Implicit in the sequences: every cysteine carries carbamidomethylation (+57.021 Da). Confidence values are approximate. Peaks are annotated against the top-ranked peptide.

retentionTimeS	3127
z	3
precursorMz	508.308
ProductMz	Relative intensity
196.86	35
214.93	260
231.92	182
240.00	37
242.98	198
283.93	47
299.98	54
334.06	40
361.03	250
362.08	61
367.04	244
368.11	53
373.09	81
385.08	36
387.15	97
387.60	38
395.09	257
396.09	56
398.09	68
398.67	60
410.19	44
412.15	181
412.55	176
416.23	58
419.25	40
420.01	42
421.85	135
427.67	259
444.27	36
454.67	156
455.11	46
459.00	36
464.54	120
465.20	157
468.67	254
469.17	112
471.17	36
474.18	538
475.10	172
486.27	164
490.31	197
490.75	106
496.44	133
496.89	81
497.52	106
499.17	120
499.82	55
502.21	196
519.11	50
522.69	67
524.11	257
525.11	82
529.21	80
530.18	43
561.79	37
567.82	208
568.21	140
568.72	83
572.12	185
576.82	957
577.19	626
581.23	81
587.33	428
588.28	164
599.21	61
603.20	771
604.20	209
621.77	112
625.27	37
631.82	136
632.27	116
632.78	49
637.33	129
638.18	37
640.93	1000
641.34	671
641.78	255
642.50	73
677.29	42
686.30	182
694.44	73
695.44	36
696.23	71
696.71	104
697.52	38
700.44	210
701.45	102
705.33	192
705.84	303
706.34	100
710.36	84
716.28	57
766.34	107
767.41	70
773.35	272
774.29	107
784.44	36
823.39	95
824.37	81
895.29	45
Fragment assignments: y3 +VVR = 373.09 | y4 +I = 486.27 | y5 +T = 587.33 | y6 +L = 700.44 | y7(2+) +H = 419.25 | y8(2+) +A = 454.67 | y10(2+) +PF = 576.82 | y11(2+) +K = 640.93 | y12(2+) +E = 705.84 | b2 +IE = 242.98 | b6 = 686.30 | b7 +H = 823.39 | b7(2+) = 412.15 | b8(2+) +L = 468.67 | y5 isotope = 588.28 | y6 isotope = 701.45
Best hit: IEKPFAHLTIVVR
Probability: 99%
Could also be: -
PTMs: none
Molecular formula: C72H119N19O17
Calculated mass: 1521.9031 Da
Explained intensity: 29%
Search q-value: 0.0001

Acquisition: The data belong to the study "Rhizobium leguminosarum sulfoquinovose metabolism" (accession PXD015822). Sample: Rhizobium cf. leguminosarum. Recorded for this sample: material: whole cell lysate; treatment: sulfoquinovose. The protein sample was treated with trypsin for digestion. Instrument and fragmentation method: LTQ Orbitrap Elite, CID. The fragment scans are low resolution (about ±0.5 m/z).